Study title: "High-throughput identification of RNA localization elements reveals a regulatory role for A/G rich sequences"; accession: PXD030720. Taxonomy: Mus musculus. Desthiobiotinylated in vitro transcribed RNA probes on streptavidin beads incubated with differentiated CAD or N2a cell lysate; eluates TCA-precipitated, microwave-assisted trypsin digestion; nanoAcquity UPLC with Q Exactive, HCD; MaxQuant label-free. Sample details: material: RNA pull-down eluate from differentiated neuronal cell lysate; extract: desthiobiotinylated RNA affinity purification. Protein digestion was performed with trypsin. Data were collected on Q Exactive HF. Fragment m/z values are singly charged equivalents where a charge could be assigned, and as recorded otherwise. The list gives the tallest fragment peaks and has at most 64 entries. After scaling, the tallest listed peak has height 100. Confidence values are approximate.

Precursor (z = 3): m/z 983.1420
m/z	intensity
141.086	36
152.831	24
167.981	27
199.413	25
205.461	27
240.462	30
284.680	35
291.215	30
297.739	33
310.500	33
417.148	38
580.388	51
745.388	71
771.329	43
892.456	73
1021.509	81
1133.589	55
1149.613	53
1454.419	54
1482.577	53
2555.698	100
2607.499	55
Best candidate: DLGQLQENLEVSENMNLQFENQLNK - 60% / none of these - 40%
Neutral mass: 2946.404 Da
Marked peaks: 892.46 is y7; 745.39 is y6; 1133.59 is y9